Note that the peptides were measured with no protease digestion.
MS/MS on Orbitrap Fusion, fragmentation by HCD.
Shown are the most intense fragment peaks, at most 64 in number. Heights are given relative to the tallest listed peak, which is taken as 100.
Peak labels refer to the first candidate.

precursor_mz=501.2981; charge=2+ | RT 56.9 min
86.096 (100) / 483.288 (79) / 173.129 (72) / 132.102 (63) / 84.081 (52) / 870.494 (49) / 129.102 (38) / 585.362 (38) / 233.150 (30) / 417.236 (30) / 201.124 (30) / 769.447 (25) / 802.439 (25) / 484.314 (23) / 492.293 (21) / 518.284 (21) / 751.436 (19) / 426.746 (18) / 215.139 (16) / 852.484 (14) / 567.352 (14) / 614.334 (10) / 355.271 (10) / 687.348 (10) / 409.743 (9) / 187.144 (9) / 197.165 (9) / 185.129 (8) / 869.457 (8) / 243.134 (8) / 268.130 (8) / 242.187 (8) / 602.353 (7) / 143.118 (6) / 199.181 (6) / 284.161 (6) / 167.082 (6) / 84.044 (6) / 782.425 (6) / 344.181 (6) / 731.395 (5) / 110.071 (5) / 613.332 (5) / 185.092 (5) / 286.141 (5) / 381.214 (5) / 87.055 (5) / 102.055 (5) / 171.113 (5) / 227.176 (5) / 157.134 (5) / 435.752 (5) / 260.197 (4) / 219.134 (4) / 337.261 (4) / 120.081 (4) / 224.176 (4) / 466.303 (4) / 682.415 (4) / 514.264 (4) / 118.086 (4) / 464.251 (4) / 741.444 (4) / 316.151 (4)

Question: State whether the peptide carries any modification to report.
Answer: No.

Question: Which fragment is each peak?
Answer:
132.102,y_1 +L
233.150,y_2 +T
417.236,y_4 +PS
518.284,y_5 +T
242.187,b_2 +KL
355.271,b_3 +L
484.314,b_4 +E
585.362,b_5 +T
682.415,b_6 +P
769.447,b_7 +S
870.494,b_8 +T
435.752,b_8^2
215.139,y_2-H2O
224.176,b_2-H2O
337.261,b_3-H2O
466.303,b_4-H2O
567.352,b_5-H2O
751.436,b_7-H2O
852.484,b_8-H2O
426.746,b_8-H2O^2
492.293,precursor-H2O^2
167.082,internal PS-H2O
185.092,internal PS
199.181,internal LL-CO
227.176,internal LL
243.134,internal LE
268.130,internal TPS-H2O
286.141,internal TPS
344.181,internal LET
84.044,imm(E-H2O)
84.081,imm(K-NH3)
86.096,imm(L/I)
102.055,imm(E)

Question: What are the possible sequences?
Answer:
- KLLETPSTL (almost certain)

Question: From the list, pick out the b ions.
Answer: b2, b3, b4, b5, b6, b7 and b8.

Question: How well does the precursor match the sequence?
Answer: The m/z calculates to 501.2975, so the error is +1.2 ppm.

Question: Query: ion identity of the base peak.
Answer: The m/z 86.096 peak is imm(L/I), meaning the immonium ion of leucine or isoleucine.

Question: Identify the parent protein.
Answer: Exocyst complex component 2 (EXOC2, Q96KP1), residues 342 to 350.